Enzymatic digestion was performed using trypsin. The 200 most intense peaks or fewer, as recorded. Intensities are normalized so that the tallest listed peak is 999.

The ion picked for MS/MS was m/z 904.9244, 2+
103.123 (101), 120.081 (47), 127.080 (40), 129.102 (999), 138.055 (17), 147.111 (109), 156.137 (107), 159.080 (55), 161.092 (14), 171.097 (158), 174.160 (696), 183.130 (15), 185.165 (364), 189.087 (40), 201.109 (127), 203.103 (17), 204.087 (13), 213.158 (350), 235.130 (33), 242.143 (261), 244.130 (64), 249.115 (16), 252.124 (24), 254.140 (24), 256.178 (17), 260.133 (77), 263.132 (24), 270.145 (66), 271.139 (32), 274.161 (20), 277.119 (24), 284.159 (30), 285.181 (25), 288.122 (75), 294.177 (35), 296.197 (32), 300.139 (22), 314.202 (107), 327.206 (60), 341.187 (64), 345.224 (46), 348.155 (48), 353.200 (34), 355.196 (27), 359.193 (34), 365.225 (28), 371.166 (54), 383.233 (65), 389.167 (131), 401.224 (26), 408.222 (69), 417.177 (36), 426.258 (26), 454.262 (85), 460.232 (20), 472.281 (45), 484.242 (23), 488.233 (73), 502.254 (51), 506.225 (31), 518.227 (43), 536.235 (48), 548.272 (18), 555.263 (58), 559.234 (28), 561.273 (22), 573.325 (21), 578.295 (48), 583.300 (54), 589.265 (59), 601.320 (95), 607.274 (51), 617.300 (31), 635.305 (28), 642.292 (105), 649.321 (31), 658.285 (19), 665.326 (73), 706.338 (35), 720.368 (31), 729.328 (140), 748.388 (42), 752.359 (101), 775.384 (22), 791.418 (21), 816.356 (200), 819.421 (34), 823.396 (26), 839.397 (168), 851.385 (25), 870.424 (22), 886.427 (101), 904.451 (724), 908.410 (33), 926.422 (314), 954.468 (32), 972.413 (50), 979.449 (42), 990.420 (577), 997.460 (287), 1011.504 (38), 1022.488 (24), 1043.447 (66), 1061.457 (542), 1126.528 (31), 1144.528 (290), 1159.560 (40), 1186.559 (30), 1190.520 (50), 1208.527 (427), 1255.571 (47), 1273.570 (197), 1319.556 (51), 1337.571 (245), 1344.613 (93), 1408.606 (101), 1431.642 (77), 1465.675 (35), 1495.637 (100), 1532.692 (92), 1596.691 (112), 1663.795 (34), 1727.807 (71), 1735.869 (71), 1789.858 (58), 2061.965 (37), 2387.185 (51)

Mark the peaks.
F immonium = 120.081, y1-H2O = 129.102, y1 = 147.111, a2 = 185.165, b2 = 213.158, y2 = 294.177, b3-H2O = 296.197, internal-AEF = 348.155, internal-VTSA = 359.193, b4-H2O = 383.233, internal-TSAE = 389.167, y3 = 408.222, b5-H2O = 454.262, b5 = 472.281, y4 = 555.263, a6 = 573.325, y5-CH4SO = 578.295, b6-H2O = 583.300, b6 = 601.320, y5 = 642.292, y6-CH4SO = 665.326, y6 = 729.328, b7 = 748.388, y7-CH4SO = 752.359, y7 = 816.356, b8 = 819.421, y9-CH4SO = 926.422, y9-H2O = 972.413, y9 = 990.420, y10-CH4SO = 997.460, y10-H2O = 1043.447, y10 = 1061.457, y11-CH4SO = 1144.528, y11-H2O = 1190.520, y11 = 1208.527, y12-CH4SO = 1273.570, y12-H2O = 1319.556, y12 = 1337.571, y13-CH4SO = 1344.613, y13 = 1408.606, y14-CH4SO = 1431.642, y14 = 1495.637, y15-CH4SO = 1532.692, y15 = 1596.691

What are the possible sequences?
IVTSAEFASSSSSM(+15.99)NFK
Conf.: 0.99

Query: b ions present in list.
b2, b5, b6, b7 and b8.

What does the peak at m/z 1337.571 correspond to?
The ion y12 accounts for m/z 1337.571: the last 12 residues (EFASSSSSMNFK), charge 1+.

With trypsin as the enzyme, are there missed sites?
None were missed.